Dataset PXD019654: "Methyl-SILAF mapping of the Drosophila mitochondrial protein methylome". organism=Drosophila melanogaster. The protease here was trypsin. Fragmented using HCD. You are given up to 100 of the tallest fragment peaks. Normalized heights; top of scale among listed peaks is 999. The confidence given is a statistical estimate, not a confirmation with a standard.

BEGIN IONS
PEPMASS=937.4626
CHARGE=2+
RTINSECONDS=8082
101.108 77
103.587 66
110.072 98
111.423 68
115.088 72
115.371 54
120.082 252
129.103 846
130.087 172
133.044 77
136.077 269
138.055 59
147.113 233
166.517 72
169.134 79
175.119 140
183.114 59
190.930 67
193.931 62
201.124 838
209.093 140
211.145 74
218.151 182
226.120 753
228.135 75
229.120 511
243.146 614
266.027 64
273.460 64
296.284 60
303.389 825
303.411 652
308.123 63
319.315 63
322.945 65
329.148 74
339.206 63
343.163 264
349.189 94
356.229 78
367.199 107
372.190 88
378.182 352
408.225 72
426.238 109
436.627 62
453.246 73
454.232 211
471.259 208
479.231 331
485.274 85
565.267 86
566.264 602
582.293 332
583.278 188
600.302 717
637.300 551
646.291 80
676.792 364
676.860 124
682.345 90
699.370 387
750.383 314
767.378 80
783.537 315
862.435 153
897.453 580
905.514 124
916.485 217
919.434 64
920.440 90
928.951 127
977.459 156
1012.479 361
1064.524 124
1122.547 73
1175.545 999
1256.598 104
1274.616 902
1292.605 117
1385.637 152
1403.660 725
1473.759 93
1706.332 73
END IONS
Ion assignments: 101.108 immonium K, 120.082 immonium F, 129.103 y1-H2O, 130.087 y1-NH3, 133.044 immonium C(cam), 136.077 immonium Y, 147.113 y1, 201.124 a2, 218.151 y2, 228.135 LN internal, 229.120 b2, 243.146 NK internal, 343.163 b3, 356.229 LNK internal, 372.190 NKE internal, 378.182 y3, 453.246 b4-H2O, 454.232 b4-NH3, 471.259 b4, 479.231 y4, 485.274 LNKE internal, 566.264 y5, 582.293 b5-H2O, 583.278 b5-NH3, 600.302 b5, 637.300 y6, 682.345 b6-NH3, 699.370 b6, 750.383 y7, 862.435 b7, 897.453 y8, 928.951 parent-NH3 2+, 977.459 b8, 1012.479 y9, 1175.545 y10, 1256.598 y11-H2O, 1274.616 y11, 1385.637 y12-H2O, 1403.660 y12
Assignment: DLNKEVYDFLASTC[Carbamidomethyl]AK - near certain
Modifications: carbamidomethylation on C14 | Elemental formula: C82H128N20O28S | Calculated mass: 1872.8928 Da | Mass error: +9.5 ppm | Intensity explained: 68% | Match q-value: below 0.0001 | Protein: Aconitate hydratase, mitochondrial (mAcon1, Q9VIE8) | Location: 152-167 | Taxon: Drosophila melanogaster | Measured neutral mass: 1872.911 Da | Order taken from the database: D1-L2